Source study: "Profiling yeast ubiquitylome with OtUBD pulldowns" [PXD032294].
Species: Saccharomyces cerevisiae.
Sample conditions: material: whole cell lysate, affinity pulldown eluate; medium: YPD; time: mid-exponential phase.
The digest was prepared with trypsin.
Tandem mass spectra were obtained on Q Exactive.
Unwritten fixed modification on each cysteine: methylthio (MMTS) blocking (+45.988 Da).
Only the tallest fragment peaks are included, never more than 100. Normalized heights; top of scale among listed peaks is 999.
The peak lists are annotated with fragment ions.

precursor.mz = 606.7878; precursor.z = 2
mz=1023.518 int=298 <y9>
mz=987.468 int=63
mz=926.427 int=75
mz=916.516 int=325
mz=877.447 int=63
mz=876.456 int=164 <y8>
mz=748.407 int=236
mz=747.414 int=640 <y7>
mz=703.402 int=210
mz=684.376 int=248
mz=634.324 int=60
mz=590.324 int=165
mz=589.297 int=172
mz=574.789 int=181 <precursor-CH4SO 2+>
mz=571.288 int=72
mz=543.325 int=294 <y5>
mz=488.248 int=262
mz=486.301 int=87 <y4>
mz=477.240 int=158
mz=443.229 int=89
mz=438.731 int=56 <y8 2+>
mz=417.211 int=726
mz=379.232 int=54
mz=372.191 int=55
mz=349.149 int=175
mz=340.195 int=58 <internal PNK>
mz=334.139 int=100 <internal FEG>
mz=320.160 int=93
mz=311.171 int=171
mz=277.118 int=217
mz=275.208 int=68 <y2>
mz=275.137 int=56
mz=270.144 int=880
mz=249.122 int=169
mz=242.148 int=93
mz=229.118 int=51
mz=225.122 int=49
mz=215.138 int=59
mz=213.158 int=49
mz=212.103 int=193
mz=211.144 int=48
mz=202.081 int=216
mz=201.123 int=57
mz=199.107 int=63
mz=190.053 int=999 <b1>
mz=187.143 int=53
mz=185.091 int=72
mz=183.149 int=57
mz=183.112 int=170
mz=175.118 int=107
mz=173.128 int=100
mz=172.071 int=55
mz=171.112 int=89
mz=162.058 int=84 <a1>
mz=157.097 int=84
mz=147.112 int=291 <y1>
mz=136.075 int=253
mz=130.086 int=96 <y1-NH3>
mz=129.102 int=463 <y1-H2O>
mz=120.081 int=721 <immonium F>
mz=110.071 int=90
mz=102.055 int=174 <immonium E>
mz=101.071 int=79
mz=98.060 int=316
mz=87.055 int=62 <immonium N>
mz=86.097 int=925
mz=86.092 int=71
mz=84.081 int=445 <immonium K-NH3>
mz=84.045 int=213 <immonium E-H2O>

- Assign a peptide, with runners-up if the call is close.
  * [Acetyl]-M[Oxidation]FEGFGPNKK [very high]